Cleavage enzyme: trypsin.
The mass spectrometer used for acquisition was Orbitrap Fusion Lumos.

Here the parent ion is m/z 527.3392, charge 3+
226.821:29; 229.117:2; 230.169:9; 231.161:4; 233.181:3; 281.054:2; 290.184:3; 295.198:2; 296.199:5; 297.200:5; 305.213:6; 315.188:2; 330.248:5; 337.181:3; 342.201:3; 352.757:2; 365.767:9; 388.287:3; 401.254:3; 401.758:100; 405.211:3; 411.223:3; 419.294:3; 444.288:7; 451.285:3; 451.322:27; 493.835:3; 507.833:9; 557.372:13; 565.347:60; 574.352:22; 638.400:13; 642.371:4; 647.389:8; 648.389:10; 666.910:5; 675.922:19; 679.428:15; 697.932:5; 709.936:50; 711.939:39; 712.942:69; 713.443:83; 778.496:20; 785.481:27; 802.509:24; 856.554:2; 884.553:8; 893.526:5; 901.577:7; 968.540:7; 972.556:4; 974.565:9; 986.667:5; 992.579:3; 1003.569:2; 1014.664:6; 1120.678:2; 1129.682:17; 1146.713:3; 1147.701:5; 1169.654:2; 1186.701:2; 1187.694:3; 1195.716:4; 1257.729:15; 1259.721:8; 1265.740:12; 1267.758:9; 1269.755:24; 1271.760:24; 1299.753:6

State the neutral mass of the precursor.
(m/z − 1.00728) × 3 = 1578.996 Da.

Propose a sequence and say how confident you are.
(+304.21)-RLLDVLDK(+304.21)
Conf.: 99%

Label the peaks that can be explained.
{"401.758": "b_4²⁺", "565.347": "b_7²⁺", "451.322": "y_1", "785.481": "b_4-NH3", "802.509": "b_4", "778.496": "y_4", "1129.682": "b_7", "679.428": "y_3", "557.372": "b_2-NH3", "507.833": "b_6²⁺", "884.553": "b_5-NH3", "901.577": "b_5", "1014.664": "b_6", "305.213": "whole tag", "986.667": "a_6", "893.526": "y_5", "231.161": "b_1²⁺", "342.201": "int(LLD)"}